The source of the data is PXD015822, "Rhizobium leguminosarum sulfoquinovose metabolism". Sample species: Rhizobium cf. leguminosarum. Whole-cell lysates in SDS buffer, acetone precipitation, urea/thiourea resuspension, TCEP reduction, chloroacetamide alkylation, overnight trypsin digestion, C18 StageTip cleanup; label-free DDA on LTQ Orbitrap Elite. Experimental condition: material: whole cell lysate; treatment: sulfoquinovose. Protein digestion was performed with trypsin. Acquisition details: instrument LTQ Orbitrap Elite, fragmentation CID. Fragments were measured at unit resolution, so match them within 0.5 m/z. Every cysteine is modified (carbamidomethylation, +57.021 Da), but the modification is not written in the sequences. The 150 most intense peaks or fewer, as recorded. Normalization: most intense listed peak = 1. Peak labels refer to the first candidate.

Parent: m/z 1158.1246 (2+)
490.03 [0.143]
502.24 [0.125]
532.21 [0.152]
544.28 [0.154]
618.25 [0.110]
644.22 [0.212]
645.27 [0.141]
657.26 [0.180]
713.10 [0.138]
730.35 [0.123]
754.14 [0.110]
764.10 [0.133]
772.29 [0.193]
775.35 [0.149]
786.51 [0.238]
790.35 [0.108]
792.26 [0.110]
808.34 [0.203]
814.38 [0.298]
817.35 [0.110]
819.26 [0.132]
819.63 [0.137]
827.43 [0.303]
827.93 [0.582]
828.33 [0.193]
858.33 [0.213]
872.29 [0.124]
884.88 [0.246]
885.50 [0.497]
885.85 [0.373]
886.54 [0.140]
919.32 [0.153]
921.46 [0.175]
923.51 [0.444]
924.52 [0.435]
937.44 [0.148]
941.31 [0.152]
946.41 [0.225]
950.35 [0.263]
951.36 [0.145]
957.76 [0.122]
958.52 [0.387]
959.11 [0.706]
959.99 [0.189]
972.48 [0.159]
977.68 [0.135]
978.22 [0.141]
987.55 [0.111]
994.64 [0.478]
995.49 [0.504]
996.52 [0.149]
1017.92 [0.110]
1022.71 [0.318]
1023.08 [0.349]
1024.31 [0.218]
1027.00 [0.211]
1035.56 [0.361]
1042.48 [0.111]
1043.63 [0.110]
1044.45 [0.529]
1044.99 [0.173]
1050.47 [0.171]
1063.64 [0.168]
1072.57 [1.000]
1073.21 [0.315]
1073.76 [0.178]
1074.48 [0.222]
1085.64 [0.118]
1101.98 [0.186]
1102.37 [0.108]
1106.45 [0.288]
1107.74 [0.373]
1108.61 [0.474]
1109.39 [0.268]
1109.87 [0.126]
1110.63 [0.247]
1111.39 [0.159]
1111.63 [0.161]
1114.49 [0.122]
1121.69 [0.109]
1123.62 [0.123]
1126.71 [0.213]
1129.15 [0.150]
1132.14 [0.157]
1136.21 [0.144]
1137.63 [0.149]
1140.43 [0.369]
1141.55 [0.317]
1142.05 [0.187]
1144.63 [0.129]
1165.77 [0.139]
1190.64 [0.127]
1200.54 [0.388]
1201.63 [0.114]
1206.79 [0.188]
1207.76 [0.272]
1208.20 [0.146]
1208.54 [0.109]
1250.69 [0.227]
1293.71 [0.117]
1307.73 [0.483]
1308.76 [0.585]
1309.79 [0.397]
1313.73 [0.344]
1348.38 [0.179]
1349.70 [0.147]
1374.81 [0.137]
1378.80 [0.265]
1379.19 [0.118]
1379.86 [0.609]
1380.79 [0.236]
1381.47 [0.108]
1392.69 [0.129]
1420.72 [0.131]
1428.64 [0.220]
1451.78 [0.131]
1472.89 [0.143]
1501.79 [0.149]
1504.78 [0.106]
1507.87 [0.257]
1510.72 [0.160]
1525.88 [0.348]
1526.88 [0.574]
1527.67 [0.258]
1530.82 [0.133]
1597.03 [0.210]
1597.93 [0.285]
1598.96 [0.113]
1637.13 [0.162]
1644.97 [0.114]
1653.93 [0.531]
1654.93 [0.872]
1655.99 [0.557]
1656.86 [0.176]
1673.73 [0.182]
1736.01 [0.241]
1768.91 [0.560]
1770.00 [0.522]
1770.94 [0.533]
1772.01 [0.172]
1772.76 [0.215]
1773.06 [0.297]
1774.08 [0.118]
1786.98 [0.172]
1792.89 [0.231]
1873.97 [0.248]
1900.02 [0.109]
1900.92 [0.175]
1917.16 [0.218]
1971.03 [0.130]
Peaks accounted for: y_22^2 at 1072.57, y_17^2 at 827.93, y_18 at 1768.91, y_17 at 1653.93, y_18+i at 1770.00, y_13 at 1307.73, y_10 at 994.64, y_9 at 923.51, y_19^2 at 958.52, y_11 or y_23^2 at 1107.74, b_22^2 at 1035.56, y_15 at 1525.88, y_21^2 at 1022.71, y_14 at 1378.80, y_15-H2O at 1507.87, y_8 at 786.51, b_7-H2O at 644.22, y_16 at 1597.03, b_9-H2O at 772.29, y_12 at 1206.79, y_6 at 544.28, b_10 at 937.44, b_21 at 1971.03, b_15 at 1392.69, b_20 at 1900.02, b_9 at 790.35
Best hit: TAVGAFN(+0.98)GAFATVLAHELGAAVVK
Match confidence: very likely, 95%
Theoretical neutral mass: 2314.2321 Da; Residues whose order the peaks leave open: T1-A2, G4-A5, V13-L14, E17-L18, G19-A20, V23-K24